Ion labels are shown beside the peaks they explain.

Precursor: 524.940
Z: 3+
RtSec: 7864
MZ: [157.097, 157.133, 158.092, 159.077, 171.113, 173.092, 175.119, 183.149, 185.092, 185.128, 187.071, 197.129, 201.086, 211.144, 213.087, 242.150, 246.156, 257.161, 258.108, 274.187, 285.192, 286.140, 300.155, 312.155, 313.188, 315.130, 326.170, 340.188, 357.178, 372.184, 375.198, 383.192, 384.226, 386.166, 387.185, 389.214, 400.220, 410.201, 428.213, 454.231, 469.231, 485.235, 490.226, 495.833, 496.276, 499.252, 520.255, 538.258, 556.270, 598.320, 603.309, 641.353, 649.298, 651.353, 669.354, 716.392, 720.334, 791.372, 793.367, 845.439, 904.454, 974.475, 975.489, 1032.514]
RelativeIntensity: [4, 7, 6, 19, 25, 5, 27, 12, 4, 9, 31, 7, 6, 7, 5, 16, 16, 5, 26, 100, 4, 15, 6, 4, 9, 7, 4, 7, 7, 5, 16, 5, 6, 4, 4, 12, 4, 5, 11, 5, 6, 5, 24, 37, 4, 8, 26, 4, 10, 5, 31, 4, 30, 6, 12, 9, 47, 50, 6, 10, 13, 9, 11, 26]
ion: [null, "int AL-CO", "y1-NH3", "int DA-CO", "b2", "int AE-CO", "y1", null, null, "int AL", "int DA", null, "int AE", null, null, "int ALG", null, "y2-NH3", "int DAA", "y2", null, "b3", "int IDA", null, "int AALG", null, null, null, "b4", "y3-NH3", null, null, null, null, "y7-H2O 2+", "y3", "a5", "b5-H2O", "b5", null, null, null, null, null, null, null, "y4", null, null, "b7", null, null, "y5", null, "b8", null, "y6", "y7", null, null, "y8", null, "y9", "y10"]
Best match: GIDAALGALAAEMDVR
Confidence in the match: 99%
Modifications: none; Chemical formula: C66H113N19O23S; Monoisotopic mass: 1571.7977 Da; Share of listed intensity explained: 67%; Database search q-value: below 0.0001; Source protein: RNA-directed DNA polymerase (SPO1047, Q5LUK7); Position in protein: 201-216; Species: Ruegeria pomeroyi

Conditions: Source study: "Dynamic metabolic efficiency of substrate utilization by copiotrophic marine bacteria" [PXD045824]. Organisms in this study: Alteromonas macleodii and Ruegeria pomeroyi DSS-3. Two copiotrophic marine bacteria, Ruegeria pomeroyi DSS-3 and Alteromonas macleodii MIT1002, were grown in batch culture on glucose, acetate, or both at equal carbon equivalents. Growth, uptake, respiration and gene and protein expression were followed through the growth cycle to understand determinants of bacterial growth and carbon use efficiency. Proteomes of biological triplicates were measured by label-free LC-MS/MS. Conditions of this sample: strain: DSS-3; material: cells; medium: acetate. Proteolytic enzyme: trypsin. Mass spectrometer used: Orbitrap Fusion.